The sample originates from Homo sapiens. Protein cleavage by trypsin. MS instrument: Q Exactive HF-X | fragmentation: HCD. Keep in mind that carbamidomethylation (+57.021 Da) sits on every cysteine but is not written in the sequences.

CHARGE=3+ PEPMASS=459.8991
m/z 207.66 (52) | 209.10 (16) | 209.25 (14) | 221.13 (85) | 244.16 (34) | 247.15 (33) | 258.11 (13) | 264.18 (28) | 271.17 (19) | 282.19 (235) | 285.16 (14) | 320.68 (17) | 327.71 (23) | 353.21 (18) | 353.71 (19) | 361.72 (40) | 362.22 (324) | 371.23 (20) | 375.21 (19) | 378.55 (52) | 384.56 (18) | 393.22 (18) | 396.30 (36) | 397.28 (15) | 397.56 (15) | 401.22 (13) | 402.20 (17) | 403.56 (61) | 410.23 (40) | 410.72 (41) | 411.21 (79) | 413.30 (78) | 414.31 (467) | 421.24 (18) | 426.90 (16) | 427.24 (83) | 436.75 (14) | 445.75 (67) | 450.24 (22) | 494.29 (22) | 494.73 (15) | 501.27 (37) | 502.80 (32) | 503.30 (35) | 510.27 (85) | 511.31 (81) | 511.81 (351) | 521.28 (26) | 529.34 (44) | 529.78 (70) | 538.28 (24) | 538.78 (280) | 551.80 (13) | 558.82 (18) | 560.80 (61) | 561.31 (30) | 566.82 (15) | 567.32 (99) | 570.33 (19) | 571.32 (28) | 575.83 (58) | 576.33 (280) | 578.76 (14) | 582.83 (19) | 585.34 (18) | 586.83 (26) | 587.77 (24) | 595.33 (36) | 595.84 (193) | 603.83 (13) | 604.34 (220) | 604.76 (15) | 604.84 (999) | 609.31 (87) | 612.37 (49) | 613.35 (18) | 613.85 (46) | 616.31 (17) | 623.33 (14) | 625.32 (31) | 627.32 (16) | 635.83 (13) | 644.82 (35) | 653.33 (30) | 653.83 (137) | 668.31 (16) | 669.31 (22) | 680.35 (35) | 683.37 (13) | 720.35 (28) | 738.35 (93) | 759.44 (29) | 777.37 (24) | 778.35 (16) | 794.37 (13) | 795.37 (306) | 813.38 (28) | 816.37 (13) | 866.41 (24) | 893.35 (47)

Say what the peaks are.
y3 +TR(+6)K(+4) = 414.31; y3^2 = 207.66; y4 +D = 529.34; y7^2 +R(+6)FT(ph) = 510.27; y8^2 +T = 560.80; y9^2 +E = 625.32; y10^2 +G = 653.83; b3 +AGE = 258.11; b5 +TR(+6) = 521.28; y3-H2O = 396.30; y3-NH3 = 397.28; y5-H3PO4 = 612.37; y6-H3PO4 = 759.44; y7-H2O^2 = 501.27; y8-H3PO4^2 = 511.81; y8-H2O^2 = 551.80; y9-H3PO4^2 = 576.33; y9-H2O^2 = 616.31; y10-H3PO4^2 = 604.84; y10-H2O^2 = 644.82; b8-H3PO4 = 866.41; prec-H3PO4^3 = 427.24; int TR(+6) = 264.18; int ETR(+6)-H2O = 375.21; int ETR(+6) = 393.22; int GETR(+6) = 450.24

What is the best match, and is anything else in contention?
AGETR(+6)FT(ph)DTR(+6)K(+4)
Confidence: very likely, 95%

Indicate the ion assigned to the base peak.
mz=604.84; ion=y10-H3PO4^2; description=the last 10 residues (GETRFTDTRK), charge 2+ after loss of phosphoric acid

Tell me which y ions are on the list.
y3, y4, y7, y8, y9 and y10.

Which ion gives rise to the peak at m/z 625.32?
Peak at m/z 625.32, assigned y9^2: the last 9 residues (ETRFTDTRK), charge 2+.

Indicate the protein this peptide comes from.
Elongation factor 2 (EEF2, P13639), residues 51 to 61.